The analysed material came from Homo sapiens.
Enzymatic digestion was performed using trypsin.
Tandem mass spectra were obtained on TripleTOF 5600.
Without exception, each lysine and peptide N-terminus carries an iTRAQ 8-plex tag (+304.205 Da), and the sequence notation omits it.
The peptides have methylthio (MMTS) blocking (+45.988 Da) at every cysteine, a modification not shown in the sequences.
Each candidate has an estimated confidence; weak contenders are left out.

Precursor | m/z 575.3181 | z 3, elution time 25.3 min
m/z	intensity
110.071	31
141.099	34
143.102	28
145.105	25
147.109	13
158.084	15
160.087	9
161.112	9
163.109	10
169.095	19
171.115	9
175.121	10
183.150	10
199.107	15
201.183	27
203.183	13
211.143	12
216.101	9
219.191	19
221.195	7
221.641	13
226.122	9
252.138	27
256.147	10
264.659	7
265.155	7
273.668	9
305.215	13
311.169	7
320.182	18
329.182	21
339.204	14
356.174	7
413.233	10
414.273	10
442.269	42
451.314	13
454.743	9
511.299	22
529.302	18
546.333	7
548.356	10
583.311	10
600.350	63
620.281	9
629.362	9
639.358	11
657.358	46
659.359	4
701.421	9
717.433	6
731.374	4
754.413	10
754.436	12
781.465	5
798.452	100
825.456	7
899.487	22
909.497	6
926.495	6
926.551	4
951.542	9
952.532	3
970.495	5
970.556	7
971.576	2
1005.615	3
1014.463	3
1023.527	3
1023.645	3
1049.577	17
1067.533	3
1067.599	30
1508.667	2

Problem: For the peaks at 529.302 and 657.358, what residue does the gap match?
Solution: The spacing comes out at 128.056. That corresponds to glutamine (Q), residue mass 128.059.

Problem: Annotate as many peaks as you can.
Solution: 175.121 -> y1; 600.350 -> y5; 798.452 -> y7; 899.487 -> y8; 1067.599 -> y10; 442.269 -> b1; 221.641 -> b1(2+); 529.302 -> b2; 265.155 -> b2(2+); 657.358 -> b3; 329.182 -> b3(2+); 754.413 -> b4; 825.456 -> b5; 413.233 -> b5(2+); 926.495 -> b6; 583.311 -> y5-17; 952.532 -> y9-18; 1049.577 -> y10-18; 511.299 -> b2-18; 256.147 -> b2-18(2+); 639.358 -> b3-18; 320.182 -> b3-18(2+); 454.743 -> b6-18(2+); 659.359 -> b10-17(2+); 414.273 -> a1; 629.362 -> a3; 169.095 -> int. PA; 183.150 -> int. PL-28; 199.107 -> int. TP; 211.143 -> int. PL; 339.204 -> int. PLQ; 110.071 -> immonium H

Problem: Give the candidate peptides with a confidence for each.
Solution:
1) HSQPATPTPLQSR	0.99

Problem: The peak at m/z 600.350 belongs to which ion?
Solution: It is y5 at m/z 600.350: the last 5 residues (PLQSR), charge 1+.

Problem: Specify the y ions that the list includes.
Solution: y1, y5, y7, y8 and y10.

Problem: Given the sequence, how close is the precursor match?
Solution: Theoretical m/z 575.3179; mass error +0.3 ppm.